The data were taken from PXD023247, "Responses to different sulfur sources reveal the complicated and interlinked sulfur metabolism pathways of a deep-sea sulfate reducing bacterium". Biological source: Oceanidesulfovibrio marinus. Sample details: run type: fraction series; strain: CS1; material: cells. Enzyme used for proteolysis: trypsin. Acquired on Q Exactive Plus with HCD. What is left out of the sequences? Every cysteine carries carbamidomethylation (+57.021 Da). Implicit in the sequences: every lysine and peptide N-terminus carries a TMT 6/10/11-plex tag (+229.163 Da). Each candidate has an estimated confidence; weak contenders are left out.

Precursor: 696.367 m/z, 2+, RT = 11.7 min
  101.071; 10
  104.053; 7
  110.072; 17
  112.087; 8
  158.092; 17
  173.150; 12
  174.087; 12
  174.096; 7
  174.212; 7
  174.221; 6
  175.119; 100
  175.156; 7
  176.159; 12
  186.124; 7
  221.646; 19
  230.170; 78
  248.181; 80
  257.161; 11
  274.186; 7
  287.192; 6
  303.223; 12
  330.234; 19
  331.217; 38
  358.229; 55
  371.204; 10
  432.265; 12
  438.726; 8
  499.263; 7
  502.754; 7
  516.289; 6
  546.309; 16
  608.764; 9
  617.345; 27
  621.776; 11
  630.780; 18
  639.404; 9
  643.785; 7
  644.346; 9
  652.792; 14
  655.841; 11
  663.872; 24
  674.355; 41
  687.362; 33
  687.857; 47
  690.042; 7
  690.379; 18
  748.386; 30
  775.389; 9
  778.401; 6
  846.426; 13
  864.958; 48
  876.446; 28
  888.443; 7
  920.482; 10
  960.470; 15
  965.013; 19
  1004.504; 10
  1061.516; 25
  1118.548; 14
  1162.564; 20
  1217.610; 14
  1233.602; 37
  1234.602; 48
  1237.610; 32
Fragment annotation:
- 175.119: y1 +R
- 274.186: y2 +V
- 516.289: y4 +QN
- 644.346: y5 +Q
- 775.389: y6 +M
- 846.426: y7 +A
- 960.470: y8 +N
- 1061.516: y9 +T
- 331.217: b1 +T
- 432.265: b2 +T
- 546.309: b3 +N
- 617.345: b4 +A
- 748.386: b5 +M
- 876.446: b6 +Q
- 1004.504: b7 +Q
- 1118.548: b8 +N
- 1217.610: b9 +V
- 158.092: y1-NH3
- 257.161: y2-NH3
- 371.204: y3-NH3
- 499.263: y4-NH3
- 303.223: a1
- 687.362: prec-H2O 2+
- 687.857: prec-NH3 2+
- 101.071: Imm-Q
- 104.053: Imm-M
- 112.087: Imm-R-NH3
- 230.170: cleaved tag
Proposed sequence: TTNAMQQNVR
Estimated probability: 0.99
Modifications: only the fixed ones
Calculated mass: 1390.7190 Da
Backbone bonds with an ion: 9 of 9
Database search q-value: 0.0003
Precursor neutral mass: 1390.719 Da